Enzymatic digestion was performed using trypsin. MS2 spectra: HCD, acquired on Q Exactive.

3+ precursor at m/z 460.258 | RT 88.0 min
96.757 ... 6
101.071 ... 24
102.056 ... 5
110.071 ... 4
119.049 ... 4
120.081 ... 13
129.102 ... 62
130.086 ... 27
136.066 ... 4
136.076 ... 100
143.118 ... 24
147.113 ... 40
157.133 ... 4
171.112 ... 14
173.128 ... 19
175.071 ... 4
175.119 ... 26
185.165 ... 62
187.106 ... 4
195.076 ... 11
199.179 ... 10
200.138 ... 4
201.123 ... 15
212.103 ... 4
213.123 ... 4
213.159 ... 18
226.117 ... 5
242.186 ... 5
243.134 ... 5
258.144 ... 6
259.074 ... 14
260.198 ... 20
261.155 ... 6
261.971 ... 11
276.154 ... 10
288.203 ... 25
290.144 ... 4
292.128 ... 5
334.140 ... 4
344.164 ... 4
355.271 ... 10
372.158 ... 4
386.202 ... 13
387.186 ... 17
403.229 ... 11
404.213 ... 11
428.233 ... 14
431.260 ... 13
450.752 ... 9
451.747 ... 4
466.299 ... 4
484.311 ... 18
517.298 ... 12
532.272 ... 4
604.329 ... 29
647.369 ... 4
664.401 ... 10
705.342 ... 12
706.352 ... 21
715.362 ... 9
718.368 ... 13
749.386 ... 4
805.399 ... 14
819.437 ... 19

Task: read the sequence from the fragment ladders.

The neutral mass of the precursor (m/z 460.258, 3+) is 1377.752 Da.

The y ions, taken from the C-terminus, build up from water plus a proton (19.018):
y1 147.113: +128.095 = K
y2 276.154: +129.041 = E
y3 404.213: +128.059 = Q
y4 517.298: +113.085 = L/I
y5 604.329: +87.031 = S
From the final y ion to the full peptide (MH+): 774.43 = a gap, left open

b-ion ladder, read starting at the N-terminus, from a single proton (1.007):
b2 242.186: +241.179 = a gap that may be K + L/I (this step gives no order)
b3 355.271: +113.085 = L/I
b4 484.311: +129.040 = E
b5 647.369: +163.058 = Y

Between the cleavages of b 647.369 and y 604.329, by the precursor mass: 128.07 = Q

So far the sequence reads <gap 241.179>LEYQSLQEK, with masses in place of the unread parts. Leu and Ile weigh the same, so both are written L.

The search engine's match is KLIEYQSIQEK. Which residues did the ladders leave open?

KL accounts for the 241.179 gap (calc. 241.179).
Whole peptide: calculated 1377.750 Da, measured 1377.752.

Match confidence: very strong, 99%
Annotated peaks: [(101.071, "imm. Q"), (102.056, "imm. E"), (129.102, "y1-18"), (130.086, "y1-17"), (136.076, "imm. Y"), (147.113, "y1"), (242.186, "b2"), (258.144, "y2-18"), (276.154, "y2"), (355.271, "b3"), (386.202, "y3-18"), (387.186, "y3-17"), (404.213, "y3"), (466.299, "b4-18"), (484.311, "b4"), (517.298, "y4"), (604.329, "y5"), (647.369, "b5"), (715.362, "y6-17")]